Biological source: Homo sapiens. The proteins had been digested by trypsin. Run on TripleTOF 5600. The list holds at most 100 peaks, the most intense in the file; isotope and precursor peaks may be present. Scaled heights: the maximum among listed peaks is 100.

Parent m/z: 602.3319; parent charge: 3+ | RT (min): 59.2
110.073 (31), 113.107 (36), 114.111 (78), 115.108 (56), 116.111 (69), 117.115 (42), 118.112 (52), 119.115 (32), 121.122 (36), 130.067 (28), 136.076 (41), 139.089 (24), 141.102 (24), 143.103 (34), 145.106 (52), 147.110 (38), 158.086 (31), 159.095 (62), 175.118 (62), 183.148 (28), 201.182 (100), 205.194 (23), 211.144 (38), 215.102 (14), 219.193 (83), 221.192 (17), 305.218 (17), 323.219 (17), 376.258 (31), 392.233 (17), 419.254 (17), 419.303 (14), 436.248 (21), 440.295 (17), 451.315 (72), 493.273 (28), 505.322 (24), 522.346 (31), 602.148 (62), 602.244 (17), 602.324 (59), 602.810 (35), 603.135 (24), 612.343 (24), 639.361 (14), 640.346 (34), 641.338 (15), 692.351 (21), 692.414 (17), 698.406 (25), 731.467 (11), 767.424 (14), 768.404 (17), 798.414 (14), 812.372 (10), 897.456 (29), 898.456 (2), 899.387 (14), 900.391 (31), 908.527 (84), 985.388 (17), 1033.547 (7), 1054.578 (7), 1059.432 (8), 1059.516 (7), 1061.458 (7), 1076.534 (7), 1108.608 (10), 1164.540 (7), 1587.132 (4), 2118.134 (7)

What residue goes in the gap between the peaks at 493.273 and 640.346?
The step is 147.073; phenylalanine (F) has residue mass 147.068 and matches it.

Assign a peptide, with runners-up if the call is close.
[+304.2054]-MGFWAPLVLSHSR
Estimated confidence: near certain, 98%

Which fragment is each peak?
- 908.53: y8
- 114.11: reporter ion
- 116.11: reporter ion
- 175.12: y1
- 115.11: reporter ion
- 118.11: reporter ion
- 117.12: reporter ion
- 113.11: reporter ion
- 121.12: reporter ion
- 640.35: b3
- 119.12: reporter ion
- 110.07: imm(H)
- 897.46: b5
- 493.27: b2
- 612.34: a3
- 436.25: b1
- 898.46: b5 isotope

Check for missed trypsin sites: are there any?
Zero.

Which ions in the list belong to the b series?
b1, b2, b3 and b5.

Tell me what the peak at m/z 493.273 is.
m/z 493.273 represents b2, namely the first 2 residues (MG), charge 1+.

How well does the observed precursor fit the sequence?
The deviation from the calculated m/z of 602.3326 is -1.2 ppm.